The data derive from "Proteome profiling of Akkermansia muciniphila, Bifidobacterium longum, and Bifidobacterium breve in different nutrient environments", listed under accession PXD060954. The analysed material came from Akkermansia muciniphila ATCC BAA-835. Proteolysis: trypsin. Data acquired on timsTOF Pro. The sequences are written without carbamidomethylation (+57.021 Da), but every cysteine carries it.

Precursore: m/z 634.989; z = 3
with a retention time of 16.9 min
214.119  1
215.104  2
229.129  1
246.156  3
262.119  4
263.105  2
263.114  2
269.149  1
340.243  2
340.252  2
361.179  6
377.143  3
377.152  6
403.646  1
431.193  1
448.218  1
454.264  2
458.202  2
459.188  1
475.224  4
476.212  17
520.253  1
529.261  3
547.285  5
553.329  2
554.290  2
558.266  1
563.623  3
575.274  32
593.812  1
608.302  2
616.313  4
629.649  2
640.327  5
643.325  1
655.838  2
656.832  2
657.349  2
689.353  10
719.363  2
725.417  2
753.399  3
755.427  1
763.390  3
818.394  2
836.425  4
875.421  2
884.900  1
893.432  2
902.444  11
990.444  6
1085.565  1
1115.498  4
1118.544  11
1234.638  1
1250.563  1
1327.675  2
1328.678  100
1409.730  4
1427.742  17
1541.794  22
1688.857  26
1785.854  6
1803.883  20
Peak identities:
y(2)+: 246.156
y(3)+: 361.179
y(4)+: 475.224
y(6)+: 689.353
y(7)+: 818.394
y(8)+: 875.421
y(9)+: 990.444
y(10)+: 1118.544
y(11)++: 616.313
y(12)+: 1328.678
y(13)+: 1427.742
y(14)+: 1541.794
y(15)+: 1688.857
y(15)+++: 563.623
y(16)+: 1803.883
y(16)++: 902.444
b(2)+: 215.104
b(4)+: 476.212
b(5)+: 575.274
b(10)+: 1085.565
b(12)+: 1327.675
y(2)-NH3+: 229.129
y(13)-H2O+: 1409.730
y(15)-NH3++: 836.425
y(16)-H2O+: 1785.854
y(16)-H2O++: 893.432
b(4)-H2O+: 458.202
b(4)-NH3+: 459.188
b(12)-NH3++: 655.838
b(14)-NH3++: 763.390
a(4)+: 448.218
a(5)+: 547.285
int NV: 214.119
int FN: 262.119
int DFN: 377.143
int PLKD: 454.264
int PLKDGE: 640.327
Best hit: VDFNVPLKDGEITNDAR 99%
Modifications: none
Molecular formula: C82H131N23O29
Calculated monoisotopic mass: 1901.9483 Da
Share of listed intensity explained: 87%
Backbone bonds with an ion: 15 of 16
Protein match: Phosphoglycerate kinase (pgk, B2UKW8)
Taxon: Akkermansia muciniphila
Precursor neutral mass: 1901.945 Da
Residues whose order the peaks leave open: A16-R17